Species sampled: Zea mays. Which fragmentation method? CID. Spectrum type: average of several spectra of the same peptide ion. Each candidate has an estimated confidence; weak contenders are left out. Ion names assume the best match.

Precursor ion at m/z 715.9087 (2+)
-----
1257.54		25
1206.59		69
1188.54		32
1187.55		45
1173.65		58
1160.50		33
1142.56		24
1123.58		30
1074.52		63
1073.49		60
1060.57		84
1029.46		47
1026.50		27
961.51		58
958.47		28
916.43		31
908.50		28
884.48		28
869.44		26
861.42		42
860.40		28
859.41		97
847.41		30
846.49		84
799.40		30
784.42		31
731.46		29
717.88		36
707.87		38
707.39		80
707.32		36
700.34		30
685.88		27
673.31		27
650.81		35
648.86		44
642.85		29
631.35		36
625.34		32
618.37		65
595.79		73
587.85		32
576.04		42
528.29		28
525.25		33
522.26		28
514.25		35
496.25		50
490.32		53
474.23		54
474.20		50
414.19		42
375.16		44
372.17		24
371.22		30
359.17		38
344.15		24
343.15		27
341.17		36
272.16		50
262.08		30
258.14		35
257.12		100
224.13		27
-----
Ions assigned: {"618.37": "y5", "731.46": "y6 +I", "846.49": "y7 +D", "961.51": "y8 +D", "1060.57": "y9 +V", "1173.65": "y10 +L", "258.14": "b2 +KE", "371.22": "b3 +L", "700.34": "b6 +VDD", "522.26": "b9(2+) +IET", "642.85": "b11(2+) +LK", "1026.50": "b9-NH3", "707.39": "precursor-NH3(2+)"}
Top hit: KELVDDIETLKK
Probability correct: 99%
PTMs: none
Molecular formula: C63H111N15O22
Monoisotopic mass: 1429.8028 Da
Explained intensity: 24%